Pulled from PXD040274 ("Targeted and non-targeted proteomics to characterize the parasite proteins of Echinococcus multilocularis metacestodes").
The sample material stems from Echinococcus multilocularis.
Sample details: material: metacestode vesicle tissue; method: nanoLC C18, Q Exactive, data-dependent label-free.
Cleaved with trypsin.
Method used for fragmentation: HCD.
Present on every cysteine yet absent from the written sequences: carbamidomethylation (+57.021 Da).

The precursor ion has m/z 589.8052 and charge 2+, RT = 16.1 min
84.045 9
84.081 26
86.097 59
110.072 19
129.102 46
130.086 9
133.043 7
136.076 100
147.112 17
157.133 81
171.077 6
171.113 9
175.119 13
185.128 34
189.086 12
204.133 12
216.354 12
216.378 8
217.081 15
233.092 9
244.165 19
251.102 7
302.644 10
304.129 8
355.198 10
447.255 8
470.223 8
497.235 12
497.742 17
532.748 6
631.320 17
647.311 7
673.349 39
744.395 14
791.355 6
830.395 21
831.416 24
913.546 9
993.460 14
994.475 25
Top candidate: AIYSAPEKDGK
How sure: 99%
Elemental formula: C52H83N13O18
Calculated monoisotopic mass: 1177.5979 Da
Explained intensity: 71%
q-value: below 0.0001
Source protein: p30 dbc protein (A0A068Y9Q0)
Organism: Echinococcus multilocularis
Order taken from the database: A1-I2, P6-E7, K8-D9
Fragment ions: imm. E-H2O at 84.045, imm. K-NH3 at 84.081, imm. L/I at 86.097, y1-H2O at 129.102, y1-NH3 at 130.086, imm. Y at 136.076, y1 at 147.112, a2 at 157.133, b2 at 185.128, y2 at 204.133, internal YS-H2O at 233.092, internal YS at 251.102, internal PEK at 355.198, y4 at 447.255, internal PEKD at 470.223, y9++ at 497.742, y6 at 673.349, y7 at 744.395, y8 at 831.416, y9 at 994.475